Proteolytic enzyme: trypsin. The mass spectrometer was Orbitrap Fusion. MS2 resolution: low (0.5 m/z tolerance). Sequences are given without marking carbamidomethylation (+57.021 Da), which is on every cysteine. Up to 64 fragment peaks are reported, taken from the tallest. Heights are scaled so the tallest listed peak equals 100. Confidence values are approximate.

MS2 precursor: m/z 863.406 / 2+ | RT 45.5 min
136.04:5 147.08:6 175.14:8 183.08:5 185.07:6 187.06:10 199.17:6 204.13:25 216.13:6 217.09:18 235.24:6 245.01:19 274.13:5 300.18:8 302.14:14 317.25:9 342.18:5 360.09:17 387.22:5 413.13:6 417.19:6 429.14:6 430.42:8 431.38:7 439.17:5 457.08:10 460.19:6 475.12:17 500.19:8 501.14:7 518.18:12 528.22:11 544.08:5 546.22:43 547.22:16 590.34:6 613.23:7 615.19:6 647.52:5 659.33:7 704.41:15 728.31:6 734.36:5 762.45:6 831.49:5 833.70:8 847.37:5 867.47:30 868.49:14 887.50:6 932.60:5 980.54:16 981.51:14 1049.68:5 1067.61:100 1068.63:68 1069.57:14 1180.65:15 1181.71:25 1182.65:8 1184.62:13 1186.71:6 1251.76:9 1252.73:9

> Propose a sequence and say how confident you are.
DEDDAISLYNCLLGK
ID confidence: very high

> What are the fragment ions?
147.08 y1+
204.13 y2+
317.25 y3+
430.42 y4+
590.34 y5+
704.41 y6+
867.47 y7+
980.54 y8+
1067.61 y9+
1180.65 y10+
1251.76 y11+
245.01 b2+
360.09 b3+
475.12 b4+
546.22 b5+
659.33 b6+
187.06 y2-NH3+
300.18 y3-NH3+
1049.68 y9-H2O+
342.18 b3-H2O+
457.08 b4-H2O+
528.22 b5-H2O+
728.31 b7-H2O+
217.09 a2+
518.18 a5+
136.04 Y immonium
547.22 b5+ isotope
868.49 y7+ isotope
1068.63 y9+ isotope